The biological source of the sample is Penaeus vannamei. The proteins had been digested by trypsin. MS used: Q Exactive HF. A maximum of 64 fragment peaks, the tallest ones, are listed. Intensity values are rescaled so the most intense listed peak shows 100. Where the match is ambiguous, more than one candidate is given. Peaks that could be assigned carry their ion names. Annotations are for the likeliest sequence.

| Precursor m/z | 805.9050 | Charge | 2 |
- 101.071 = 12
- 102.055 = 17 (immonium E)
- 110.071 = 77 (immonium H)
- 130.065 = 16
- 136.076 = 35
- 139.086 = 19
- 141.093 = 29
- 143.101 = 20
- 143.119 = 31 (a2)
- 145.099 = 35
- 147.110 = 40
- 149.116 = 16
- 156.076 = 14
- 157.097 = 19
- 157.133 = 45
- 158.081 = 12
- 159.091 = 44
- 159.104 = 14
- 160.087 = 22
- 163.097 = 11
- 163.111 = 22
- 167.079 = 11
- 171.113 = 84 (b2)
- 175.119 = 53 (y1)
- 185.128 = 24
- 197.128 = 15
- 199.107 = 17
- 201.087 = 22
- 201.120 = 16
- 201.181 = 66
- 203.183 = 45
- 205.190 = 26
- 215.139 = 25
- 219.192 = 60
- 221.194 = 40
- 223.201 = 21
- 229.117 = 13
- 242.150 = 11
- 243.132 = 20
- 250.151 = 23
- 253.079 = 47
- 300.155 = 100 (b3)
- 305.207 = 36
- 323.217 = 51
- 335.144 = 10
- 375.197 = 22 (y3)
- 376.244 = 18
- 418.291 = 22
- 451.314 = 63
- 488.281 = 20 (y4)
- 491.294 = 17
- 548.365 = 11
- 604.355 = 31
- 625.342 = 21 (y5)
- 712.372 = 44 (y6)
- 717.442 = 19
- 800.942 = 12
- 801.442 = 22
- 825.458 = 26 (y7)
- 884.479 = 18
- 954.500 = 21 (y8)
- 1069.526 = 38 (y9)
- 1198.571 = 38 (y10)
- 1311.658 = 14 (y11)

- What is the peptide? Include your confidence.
  1) VAELEDELSHLAER (confident)

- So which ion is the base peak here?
  Peak m/z 300.155 -> b3: the first 3 residues (VAE), charge 1+.

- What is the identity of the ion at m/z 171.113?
  The ion b2 gives the peak at m/z 171.113; it corresponds to the first 2 residues (VA), charge 1+.

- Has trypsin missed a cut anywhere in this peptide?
  No.

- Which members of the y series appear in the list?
  y1, y3, y4, y5, y6, y7, y8, y9, y10 and y11.